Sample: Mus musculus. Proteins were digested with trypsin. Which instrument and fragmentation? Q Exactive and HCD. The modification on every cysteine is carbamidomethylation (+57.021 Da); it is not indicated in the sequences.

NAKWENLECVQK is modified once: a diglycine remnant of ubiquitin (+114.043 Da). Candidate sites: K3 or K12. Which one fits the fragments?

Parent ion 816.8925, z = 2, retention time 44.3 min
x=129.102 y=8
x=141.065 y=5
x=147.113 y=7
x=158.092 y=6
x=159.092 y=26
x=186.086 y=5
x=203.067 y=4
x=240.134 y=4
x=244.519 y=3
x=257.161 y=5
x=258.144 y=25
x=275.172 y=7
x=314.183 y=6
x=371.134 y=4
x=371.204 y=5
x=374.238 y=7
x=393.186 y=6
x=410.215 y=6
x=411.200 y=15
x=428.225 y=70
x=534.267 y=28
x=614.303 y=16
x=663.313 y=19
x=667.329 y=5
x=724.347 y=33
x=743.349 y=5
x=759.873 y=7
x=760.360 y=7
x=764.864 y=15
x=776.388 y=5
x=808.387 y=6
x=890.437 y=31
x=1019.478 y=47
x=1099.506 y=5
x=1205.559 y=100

The ions b3+ at 428.225, y8+ at 1019.478 and y9+ at 1205.559 fit K3 and not K12. It sits on K3: NAK[+114.0429]WENLECVQK.

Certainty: secure
Ions assigned:
- y1+, 147.11
- y2+, 275.17
- y3+, 374.24
- y4+, 534.27
- y5+, 663.31
- y6+, 776.39
- y7+, 890.44
- y8+, 1019.48
- y9+, 1205.56
- y10++, 724.35
- y11++, 759.87
- b2+, 186.09
- b3+, 428.23
- b4+, 614.30
- b5+, 743.35
- b8+, 1099.51
- y1-H2O+, 129.10
- y2-H2O+, 257.16
- y2-NH3+, 258.14
- b3-H2O+, 410.22
- b3-NH3+, 411.20
- a2+, 158.09
- prec-NH3++, 808.39
- int AK[+114.0429], 314.18
- immonium W, 159.09